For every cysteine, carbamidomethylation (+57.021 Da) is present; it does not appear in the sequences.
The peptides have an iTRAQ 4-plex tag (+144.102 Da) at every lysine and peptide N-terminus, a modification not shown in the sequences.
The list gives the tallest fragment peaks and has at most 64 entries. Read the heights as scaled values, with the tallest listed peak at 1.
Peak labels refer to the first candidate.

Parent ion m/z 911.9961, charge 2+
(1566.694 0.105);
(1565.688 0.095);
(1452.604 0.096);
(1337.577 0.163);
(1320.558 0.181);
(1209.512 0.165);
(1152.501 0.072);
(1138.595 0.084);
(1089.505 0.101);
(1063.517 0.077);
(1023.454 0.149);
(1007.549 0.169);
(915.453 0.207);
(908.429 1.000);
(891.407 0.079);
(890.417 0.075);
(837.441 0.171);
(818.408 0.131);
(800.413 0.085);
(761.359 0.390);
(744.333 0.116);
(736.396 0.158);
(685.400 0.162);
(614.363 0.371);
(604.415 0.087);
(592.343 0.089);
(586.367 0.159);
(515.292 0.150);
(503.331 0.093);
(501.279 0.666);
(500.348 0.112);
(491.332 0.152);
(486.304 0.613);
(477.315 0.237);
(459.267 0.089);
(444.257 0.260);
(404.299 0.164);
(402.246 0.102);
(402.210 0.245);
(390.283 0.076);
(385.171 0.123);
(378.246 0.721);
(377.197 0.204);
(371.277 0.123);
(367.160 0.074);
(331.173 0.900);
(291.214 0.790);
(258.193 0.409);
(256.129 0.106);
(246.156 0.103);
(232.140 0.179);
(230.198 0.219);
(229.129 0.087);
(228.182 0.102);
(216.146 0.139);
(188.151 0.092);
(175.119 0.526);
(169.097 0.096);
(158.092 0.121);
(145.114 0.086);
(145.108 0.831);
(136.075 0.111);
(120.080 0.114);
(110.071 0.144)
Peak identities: 291.214 [y1 +K]; 378.246 [y2 +S]; 477.315 [y3 +V]; 592.343 [y4 +D]; 736.396 [y6 +GS]; 837.441 [y7 +T]; 1007.549 [y9 +GI]; 1138.595 [y10 +M]; 216.146 [b1 +A]; 331.173 [b2 +D]; 444.257 [b3 +I]; 501.279 [b4 +G]; 614.363 [b5 +I]; 685.400 [b6 +A]; 188.151 [a1]; 586.367 [a5]; 145.108 [cleaved tag]
Candidate peptides: {"ADIGIAMGITGSDVSK": "99%"}
Modified residues: only the fixed ones; Formula: C72[13C]6H135N19[15N]2O26S; Share of listed intensity explained: 43%; Backbone bonds with an ion: 13 of 15; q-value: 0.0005; Taxon: Mus musculus; Residues the ladder does not order: G8-I9, G11-S12

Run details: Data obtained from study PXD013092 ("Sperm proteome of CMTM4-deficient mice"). Organism(s): Mus musculus. Recorded for this sample: material: sperm; itraq mix: Cmtm4 knockout and wild type. The protein sample was treated with trypsin for digestion. The experiment used Q Exactive as its mass spectrometer.